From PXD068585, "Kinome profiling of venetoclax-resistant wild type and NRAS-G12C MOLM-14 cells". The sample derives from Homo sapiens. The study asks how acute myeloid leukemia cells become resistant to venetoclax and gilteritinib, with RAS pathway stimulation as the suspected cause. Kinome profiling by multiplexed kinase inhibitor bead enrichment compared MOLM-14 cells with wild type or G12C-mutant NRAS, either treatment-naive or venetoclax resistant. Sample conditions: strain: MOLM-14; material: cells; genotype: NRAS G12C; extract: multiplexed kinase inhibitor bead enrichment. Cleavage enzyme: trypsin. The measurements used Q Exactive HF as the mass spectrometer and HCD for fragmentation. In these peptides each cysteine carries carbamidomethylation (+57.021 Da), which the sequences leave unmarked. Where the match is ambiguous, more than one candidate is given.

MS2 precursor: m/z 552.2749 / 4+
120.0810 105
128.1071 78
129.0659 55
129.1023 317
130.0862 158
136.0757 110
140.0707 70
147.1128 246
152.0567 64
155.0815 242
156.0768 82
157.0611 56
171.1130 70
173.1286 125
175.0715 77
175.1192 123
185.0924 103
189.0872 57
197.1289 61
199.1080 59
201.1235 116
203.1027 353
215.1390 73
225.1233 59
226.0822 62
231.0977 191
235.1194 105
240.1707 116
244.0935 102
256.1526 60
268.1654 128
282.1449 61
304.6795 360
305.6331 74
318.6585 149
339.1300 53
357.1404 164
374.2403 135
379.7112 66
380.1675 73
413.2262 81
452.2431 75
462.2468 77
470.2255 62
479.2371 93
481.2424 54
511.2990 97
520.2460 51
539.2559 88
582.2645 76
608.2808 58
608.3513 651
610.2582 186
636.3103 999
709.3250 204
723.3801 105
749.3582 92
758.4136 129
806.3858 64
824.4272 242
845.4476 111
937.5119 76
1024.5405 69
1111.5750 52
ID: TENQHVPTTSSSLTDPHAGVK
Assignment confidence: 99%
Precursor error: +1.9 ppm; Share of listed intensity explained: 47%; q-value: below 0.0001; Protein: Cyclin-dependent kinase 13 (CDK13, Q14004); Order taken from the database: T1-E2, N3-H5, T8-S10, A18-V20
Peak annotations: y1 147.1128 | y4 374.2403 | y5 511.2990 | y5++ 256.1526 | y6 608.3513 | y6++ 304.6795 | y7 723.3801 | y8 824.4272 | y9 937.5119 | y10 1024.5405 | y11 1111.5750 | b2 231.0977 | b5 610.2582 | b5++ 305.6331 | b6 709.3250 | b7 806.3858 | y1-H2O 129.1023 | y1-NH3 130.0862 | b10-H2O++ 539.2559 | a2 203.1027 | a5 582.2645 | internal-NQH 380.1675 | internal-QHVP 462.2468 | internal-NQHV 479.2371